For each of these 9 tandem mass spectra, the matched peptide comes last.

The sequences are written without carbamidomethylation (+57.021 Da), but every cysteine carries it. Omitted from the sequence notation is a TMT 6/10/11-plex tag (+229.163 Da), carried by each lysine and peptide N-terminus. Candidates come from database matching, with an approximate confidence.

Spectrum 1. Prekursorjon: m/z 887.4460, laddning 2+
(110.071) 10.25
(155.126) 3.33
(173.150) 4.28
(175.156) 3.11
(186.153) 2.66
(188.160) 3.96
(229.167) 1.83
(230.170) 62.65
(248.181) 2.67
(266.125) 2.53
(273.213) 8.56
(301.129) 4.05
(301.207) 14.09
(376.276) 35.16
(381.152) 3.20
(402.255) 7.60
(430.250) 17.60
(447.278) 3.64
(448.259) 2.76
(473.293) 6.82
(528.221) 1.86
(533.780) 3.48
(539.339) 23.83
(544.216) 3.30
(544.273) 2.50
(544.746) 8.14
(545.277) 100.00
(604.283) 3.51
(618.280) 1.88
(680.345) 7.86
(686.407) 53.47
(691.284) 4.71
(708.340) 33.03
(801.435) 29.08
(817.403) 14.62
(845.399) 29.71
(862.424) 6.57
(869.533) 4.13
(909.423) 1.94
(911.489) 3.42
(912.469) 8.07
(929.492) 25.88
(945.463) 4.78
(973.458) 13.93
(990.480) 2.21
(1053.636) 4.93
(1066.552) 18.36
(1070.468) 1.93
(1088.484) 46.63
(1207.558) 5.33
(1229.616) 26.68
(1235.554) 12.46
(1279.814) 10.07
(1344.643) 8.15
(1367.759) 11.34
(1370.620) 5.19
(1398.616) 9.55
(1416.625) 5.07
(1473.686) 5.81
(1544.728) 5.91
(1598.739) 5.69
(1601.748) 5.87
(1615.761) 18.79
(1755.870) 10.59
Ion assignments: y1 +K = 376.28; y2 +Y = 539.34; y3 +F = 686.41; y4 +D = 801.44; y5 +Q = 929.49; y6 +H = 1066.55; y6++ = 533.78; y7 +Y = 1229.62; y8 +D = 1344.64; y9 +E = 1473.69; b1 +A = 301.21; b2 +E = 430.25; b3 +D = 545.28; b4 +Y = 708.34; b5 +H = 845.40; b6 +Q = 973.46; b7 +D = 1088.48; b7++ = 544.75; b8 +F = 1235.55; b8++ = 618.28; b9 +Y = 1398.62; y5-H2O = 911.49; y5-NH3 = 912.47; b7-H2O = 1070.47; a1 = 273.21; a2 = 402.26; a4 = 680.35; a5 = 817.40; a6 = 945.46; a8 = 1207.56; a9 = 1370.62; internal HQ = 266.13; internal YH = 301.13; internal HQD = 381.15; internal HQDF = 528.22; internal DYHQ = 544.22; imm. H = 110.07; intact tag = 230.17
Peptide candidates: {"AEDYHQDFYK": "99%"}

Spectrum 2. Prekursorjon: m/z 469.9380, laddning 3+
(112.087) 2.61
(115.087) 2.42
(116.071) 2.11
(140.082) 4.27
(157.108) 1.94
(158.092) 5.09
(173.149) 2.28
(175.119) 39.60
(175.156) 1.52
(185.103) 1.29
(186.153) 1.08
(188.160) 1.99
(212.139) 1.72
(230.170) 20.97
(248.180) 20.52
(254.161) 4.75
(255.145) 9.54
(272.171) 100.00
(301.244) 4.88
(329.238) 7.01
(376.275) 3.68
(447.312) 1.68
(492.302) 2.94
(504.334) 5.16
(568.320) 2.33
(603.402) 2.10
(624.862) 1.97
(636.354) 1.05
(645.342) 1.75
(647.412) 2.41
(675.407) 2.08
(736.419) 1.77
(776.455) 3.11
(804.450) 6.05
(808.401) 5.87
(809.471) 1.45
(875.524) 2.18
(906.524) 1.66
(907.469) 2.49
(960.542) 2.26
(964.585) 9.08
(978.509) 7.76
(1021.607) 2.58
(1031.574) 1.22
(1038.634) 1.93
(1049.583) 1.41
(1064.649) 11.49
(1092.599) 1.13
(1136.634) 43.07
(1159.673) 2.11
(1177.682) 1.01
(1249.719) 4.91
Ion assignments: y1 +R = 175.12; y2 +P = 272.17; b1 +V = 329.24; b2 +Y = 492.30; b4 +KD = 964.59; b5 +G = 1021.61; b6 +D = 1136.63; y1-H2O = 157.11; y1-NH3 = 158.09; y2-H2O = 254.16; y2-NH3 = 255.15; a1 = 301.24; internal YKD = 636.35; internal KDGD = 645.34; imm. R-NH3 = 112.09; intact tag = 230.17
Peptide candidates: {"VYKDGDPR": "98%"}

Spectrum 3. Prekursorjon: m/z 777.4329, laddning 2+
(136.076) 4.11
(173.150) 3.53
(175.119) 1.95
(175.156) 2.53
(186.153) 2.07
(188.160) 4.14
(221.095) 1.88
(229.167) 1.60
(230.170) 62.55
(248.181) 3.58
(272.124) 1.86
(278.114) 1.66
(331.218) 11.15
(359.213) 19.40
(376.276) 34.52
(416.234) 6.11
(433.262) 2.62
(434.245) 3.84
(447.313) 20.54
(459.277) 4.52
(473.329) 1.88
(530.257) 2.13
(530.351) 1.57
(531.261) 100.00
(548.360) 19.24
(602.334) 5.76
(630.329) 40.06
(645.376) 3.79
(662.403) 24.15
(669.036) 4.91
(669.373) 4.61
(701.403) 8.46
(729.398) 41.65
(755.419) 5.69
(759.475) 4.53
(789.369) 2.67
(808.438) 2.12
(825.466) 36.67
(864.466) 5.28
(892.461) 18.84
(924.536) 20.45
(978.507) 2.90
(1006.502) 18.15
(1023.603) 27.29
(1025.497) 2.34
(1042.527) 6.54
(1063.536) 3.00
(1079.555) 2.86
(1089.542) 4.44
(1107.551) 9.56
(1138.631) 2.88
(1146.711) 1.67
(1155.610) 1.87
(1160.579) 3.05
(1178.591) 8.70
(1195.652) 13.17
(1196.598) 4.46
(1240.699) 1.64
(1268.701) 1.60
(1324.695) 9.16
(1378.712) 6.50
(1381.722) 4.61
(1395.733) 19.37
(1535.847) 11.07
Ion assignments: y1 +K = 376.28; y2 +A = 447.31; y3 +T = 548.36; y4 +N = 662.40; y5 +Y = 825.47; y6 +V = 924.54; y7 +V = 1023.60; y8 +D = 1138.63; y9 +G = 1195.65; b1 +E = 359.21; b2 +G = 416.23; b3 +D = 531.26; b4 +V = 630.33; b5 +V = 729.40; b6 +Y = 892.46; b7 +N = 1006.50; b8 +T = 1107.55; b9 +A = 1178.59; y3-H2O = 530.35; y4-NH3 = 645.38; y5-NH3 = 808.44; b8-H2O = 1089.54; b9-H2O = 1160.58; a1 = 331.22; a4 = 602.33; a5 = 701.40; a6 = 864.47; a7 = 978.51; a8 = 1079.56; internal GDV = 272.12; internal YN = 278.11; imm. Y = 136.08; intact tag = 230.17
Peptide candidates: {"EGDVVYNTAK": "99%"}

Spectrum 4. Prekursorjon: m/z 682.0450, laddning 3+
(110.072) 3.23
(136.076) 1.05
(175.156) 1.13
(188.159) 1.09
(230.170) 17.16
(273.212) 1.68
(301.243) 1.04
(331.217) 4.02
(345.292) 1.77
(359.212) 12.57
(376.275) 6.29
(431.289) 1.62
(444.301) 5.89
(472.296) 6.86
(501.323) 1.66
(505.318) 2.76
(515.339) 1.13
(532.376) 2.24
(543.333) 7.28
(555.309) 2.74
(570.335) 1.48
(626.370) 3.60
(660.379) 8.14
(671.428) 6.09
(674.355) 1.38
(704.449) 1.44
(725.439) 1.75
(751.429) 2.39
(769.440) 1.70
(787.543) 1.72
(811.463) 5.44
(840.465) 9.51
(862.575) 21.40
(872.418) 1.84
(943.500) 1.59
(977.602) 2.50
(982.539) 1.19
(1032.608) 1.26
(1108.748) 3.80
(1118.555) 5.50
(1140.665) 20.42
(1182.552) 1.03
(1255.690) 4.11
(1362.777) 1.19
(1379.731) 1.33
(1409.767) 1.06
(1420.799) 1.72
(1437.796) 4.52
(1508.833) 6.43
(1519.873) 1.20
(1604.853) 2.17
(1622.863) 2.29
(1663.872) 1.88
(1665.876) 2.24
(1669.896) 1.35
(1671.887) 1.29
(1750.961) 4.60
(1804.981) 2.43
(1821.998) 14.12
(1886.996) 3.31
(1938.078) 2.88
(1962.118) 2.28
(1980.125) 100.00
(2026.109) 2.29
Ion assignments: y1 +K = 376.28; y2 +E = 505.32; y3 +K = 862.58; y4 +D = 977.60; y5 +Y = 1140.67; y6 +D = 1255.69; b1 +E = 359.21; b2 +I = 472.30; b3 +A = 543.33; b8 = 1182.55; y8-CH4SO = 1437.80; y9-CH4SO = 1508.83; b4-CH4SO = 626.37; b5-CH4SO = 725.44; b6-CH4SO = 840.47; b8-CH4SO = 1118.56; b10-CH4SO = 1604.85; a1 = 331.22; a2 = 444.30; a3 = 515.34; imm. Y = 136.08; intact tag = 230.17
Peptide candidates: {"EIAM[Oxidation]VDYDKEK": "99%"}

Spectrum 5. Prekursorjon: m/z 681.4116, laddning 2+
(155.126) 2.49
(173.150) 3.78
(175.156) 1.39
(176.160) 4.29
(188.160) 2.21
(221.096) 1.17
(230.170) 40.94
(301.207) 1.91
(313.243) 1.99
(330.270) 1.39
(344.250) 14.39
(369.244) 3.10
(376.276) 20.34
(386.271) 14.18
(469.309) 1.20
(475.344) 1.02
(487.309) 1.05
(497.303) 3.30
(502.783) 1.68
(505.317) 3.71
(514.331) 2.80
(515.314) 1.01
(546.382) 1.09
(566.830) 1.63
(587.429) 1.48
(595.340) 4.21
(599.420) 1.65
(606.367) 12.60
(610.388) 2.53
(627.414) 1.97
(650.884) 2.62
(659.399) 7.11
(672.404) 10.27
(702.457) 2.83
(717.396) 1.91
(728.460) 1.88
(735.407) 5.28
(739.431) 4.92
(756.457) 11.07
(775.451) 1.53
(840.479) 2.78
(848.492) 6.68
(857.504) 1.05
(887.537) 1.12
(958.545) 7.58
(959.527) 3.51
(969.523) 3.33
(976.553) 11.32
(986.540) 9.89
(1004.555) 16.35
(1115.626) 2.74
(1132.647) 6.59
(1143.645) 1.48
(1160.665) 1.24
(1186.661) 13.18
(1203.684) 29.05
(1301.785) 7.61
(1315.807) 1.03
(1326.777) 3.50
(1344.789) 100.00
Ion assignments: y1 +K = 376.28; y2 +E = 505.32; y3 +T = 606.37; y4 +E = 735.41; y5 +L = 848.49; y6 +Q = 976.55; b1 +R = 386.27; b2 +Q = 514.33; b3 +L = 627.41; b4 +E = 756.46; b5 +T = 857.50; b6 +E = 986.54; y2-H2O = 487.31; y4-H2O = 717.40; y6-H2O = 958.55; y6-NH3 = 959.53; b2-NH3 = 497.30; b3-NH3 = 610.39; b4-NH3 = 739.43; b5-NH3 = 840.48; b6-NH3 = 969.52; a3 = 599.42; a4 = 728.46; precursor-H2O++ = 672.40; intact tag = 230.17
Peptide candidates: {"RQLETEK": "99%"}

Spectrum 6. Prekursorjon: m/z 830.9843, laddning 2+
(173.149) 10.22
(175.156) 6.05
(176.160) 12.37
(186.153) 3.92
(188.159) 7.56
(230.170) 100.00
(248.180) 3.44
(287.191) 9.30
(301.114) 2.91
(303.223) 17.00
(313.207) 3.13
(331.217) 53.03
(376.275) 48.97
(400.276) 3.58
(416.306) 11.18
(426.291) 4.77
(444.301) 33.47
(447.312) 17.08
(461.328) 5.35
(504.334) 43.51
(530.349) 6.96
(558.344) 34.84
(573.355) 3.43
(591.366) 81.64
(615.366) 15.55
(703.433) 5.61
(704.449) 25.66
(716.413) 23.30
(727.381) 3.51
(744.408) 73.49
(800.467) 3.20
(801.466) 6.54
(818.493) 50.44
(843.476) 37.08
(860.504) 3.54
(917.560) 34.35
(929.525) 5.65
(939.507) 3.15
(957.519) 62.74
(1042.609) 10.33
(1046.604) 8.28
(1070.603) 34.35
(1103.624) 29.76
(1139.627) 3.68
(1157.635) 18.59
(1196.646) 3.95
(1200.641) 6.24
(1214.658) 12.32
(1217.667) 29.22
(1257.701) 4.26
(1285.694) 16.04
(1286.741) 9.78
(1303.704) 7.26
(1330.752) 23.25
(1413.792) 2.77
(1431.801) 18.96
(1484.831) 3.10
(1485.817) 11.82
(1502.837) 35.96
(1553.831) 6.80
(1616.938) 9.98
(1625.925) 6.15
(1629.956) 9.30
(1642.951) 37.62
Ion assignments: y1 +K = 376.28; y2 +A = 447.31; y3 +G = 504.33; y4 +S = 591.37; y5 +I = 704.45; y6 +N = 818.49; y7 +V = 917.56; y8 +E = 1046.60; y9 +G = 1103.62; y10 +N = 1217.67; y11 +L = 1330.75; b1 +T = 331.22; b2 +L = 444.30; b3 +N = 558.34; b4 +G = 615.37; b5 +E = 744.41; b6 +V = 843.48; b7 +N = 957.52; b8 +I = 1070.60; b9 +S = 1157.64; b10 +G = 1214.66; b11 +A = 1285.69; y4-H2O = 573.36; y6-NH3 = 801.47; y10-NH3 = 1200.64; b2-H2O = 426.29; b5-NH3 = 727.38; b7-H2O = 939.51; b9-H2O = 1139.63; b10-H2O = 1196.65; a1 = 303.22; a2 = 416.31; a3 = 530.35; a5 = 716.41; a7 = 929.53; a8 = 1042.61; a11 = 1257.70; internal NGE = 301.11; intact tag = 230.17
Peptide candidates: {"TLNGEVNISGAK": "99%"}

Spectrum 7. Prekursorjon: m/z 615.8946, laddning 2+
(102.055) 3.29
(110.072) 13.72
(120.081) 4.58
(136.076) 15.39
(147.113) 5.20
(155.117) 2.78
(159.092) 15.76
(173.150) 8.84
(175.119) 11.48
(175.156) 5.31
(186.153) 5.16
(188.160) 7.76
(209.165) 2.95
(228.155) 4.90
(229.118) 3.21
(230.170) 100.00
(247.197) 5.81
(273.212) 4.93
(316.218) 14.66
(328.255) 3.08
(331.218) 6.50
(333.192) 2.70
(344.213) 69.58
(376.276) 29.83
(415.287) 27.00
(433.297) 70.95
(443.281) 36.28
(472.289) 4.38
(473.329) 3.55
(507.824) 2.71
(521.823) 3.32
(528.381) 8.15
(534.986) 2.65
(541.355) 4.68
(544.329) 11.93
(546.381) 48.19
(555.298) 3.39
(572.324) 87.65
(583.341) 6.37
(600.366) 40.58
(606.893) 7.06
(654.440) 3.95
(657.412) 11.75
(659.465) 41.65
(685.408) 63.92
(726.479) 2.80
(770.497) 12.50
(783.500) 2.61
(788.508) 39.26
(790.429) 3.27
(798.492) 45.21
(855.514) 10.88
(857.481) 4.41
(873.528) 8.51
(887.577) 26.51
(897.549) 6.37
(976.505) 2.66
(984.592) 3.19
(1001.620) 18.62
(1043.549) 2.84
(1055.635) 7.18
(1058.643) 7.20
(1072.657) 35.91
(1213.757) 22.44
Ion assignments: y1 +K = 376.28; y2 +G = 433.30; y3 +L = 546.38; y4 +L = 659.47; y5 +E = 788.51; y6 +V = 887.58; b1 +N = 344.21; b2 +V = 443.28; b3 +E = 572.32; b4 +L = 685.41; b5 +L = 798.49; b6 +G = 855.51; y5-H2O = 770.50; b3-NH3 = 555.30; a1 = 316.22; a2 = 415.29; a3 = 544.33; a4 = 657.41; precursor-H2O++ = 606.89; internal VE = 229.12; imm. E = 102.06; intact tag = 230.17
Peptide candidates: {"NVELLGK": "90%", "NVELIGK": "10%"}
I/L variants: identical fragment masses.

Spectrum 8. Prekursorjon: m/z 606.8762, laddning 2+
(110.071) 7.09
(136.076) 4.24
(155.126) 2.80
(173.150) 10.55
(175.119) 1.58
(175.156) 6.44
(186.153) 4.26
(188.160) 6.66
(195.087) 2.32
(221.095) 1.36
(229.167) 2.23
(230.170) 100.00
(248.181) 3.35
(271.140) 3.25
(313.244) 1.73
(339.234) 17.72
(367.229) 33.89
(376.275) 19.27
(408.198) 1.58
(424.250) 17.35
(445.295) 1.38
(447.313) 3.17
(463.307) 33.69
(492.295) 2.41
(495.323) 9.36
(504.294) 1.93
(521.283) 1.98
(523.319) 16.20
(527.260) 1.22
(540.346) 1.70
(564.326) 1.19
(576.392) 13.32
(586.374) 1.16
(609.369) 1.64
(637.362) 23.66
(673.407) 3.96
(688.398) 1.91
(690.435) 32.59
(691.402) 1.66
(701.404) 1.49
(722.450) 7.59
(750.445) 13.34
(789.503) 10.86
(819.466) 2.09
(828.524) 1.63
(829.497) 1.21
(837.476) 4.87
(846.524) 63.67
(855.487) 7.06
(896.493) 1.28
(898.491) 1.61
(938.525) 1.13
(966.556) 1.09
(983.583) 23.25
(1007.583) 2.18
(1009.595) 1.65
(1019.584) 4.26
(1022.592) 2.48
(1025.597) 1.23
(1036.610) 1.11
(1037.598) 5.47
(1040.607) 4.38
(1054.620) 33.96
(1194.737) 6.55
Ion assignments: y1 +K = 376.28; y2 +S = 463.31; y3 +I = 576.39; y4 +N = 690.44; y5 +V = 789.50; y6 +G = 846.52; b1 +H = 367.23; b2 +G = 424.25; b3 +V = 523.32; b4 +N = 637.36; b5 +I = 750.45; b6 +S = 837.48; y2-H2O = 445.30; y4-NH3 = 673.41; y6-NH3 = 829.50; b6-H2O = 819.47; a1 = 339.23; a3 = 495.32; a4 = 609.37; a5 = 722.45; internal GVN = 271.14; imm. H = 110.07; intact tag = 230.17
Peptide candidates: {"HGVNISK": "99%"}

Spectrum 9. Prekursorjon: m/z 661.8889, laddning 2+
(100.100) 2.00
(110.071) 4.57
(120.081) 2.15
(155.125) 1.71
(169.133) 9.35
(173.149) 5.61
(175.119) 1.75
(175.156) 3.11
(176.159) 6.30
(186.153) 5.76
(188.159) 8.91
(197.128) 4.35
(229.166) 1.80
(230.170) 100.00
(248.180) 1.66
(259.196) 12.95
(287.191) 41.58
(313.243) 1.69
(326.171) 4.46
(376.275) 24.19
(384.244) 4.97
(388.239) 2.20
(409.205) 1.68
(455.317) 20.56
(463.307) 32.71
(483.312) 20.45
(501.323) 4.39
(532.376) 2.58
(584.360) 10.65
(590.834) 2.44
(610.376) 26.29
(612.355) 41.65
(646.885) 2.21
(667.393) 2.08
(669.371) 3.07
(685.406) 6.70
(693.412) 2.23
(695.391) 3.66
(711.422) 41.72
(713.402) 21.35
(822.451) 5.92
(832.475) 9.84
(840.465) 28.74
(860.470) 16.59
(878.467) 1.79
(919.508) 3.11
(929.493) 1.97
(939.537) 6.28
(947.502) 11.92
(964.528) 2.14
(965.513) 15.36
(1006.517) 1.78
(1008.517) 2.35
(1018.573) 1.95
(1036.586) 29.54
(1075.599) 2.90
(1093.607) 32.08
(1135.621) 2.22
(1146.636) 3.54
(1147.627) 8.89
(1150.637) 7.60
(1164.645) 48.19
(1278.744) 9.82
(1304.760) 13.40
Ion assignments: y1 +K = 376.28; y2 +S = 463.31; y3 +F = 610.38; y4 +T = 711.42; y5 +E = 840.47; y6 +V = 939.54; y7 +P = 1036.59; b1 +G = 287.19; b2 +P = 384.24; b3 +V = 483.31; b4 +E = 612.36; b5 +T = 713.40; b6 +F = 860.47; b7 +S = 947.50; y4-H2O = 693.41; y5-H2O = 822.45; y7-H2O = 1018.57; b5-H2O = 695.39; b7-H2O = 929.49; a1 = 259.20; a3 = 455.32; a4 = 584.36; a5 = 685.41; a6 = 832.48; a7 = 919.51; internal PV-CO = 169.13; internal PV = 197.13; internal PVE = 326.17; imm. F = 120.08; intact tag = 230.17
Peptide candidates: {"GPVETFSK": "99%"}

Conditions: The sample was obtained from Staphylococcus aureus. Two-dimensional thermal proteome profiling (temperature and ticagrelor concentration) was used to find proteins whose stability or abundance changes when Staphylococcus aureus lysate or live cells are exposed to the antiplatelet drug ticagrelor. This was part of a study of drug combinations in Gram-positive bacteria, where ticagrelor synergised with cationic antibiotics. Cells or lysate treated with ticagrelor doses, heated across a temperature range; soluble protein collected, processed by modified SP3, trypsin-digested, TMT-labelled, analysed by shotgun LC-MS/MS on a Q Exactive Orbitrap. The proteins were cleaved with trypsin. Mass spectrometer: Q Exactive.